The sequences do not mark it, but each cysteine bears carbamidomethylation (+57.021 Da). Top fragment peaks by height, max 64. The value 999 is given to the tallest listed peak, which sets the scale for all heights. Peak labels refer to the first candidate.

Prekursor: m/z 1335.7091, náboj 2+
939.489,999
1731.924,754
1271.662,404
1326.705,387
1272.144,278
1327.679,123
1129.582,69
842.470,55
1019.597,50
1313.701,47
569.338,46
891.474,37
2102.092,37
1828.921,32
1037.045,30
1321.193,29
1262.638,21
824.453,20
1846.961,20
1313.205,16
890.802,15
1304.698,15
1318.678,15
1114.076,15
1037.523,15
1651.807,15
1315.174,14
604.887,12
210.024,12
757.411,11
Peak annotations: 1019.60: y10; 1731.92: y18; 1846.96: y19; 2102.09: y22; 1129.58: y23++; 569.34: b5; 824.45: b8; 939.49: b9; 1651.81: b17; 1037.05: b21++; 1114.08: b23++; 1262.64: b26++; 1828.92: b19-NH3; 1326.71: precursor-H2O++
Candidates, best first:
- IVAERPGTN(deam)STGPAPMAPPRAPGPLSK (0.90)
Modified residues: deamidation on N9
Precursor error: +2.9 ppm
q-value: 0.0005
From protein: Transcription intermediary factor 1-beta (TRIM28, Q13263)
Precursor neutral mass: 2669.404 Da

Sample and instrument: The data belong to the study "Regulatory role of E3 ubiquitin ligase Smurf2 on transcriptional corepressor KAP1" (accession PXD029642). Species sampled: Homo sapiens. The sample: strain: HEK293T; material: cells; genotype: FLAG-KAP1 overexpression. Protein digestion was performed with trypsin. MS2 spectra: HCD, acquired on Q Exactive.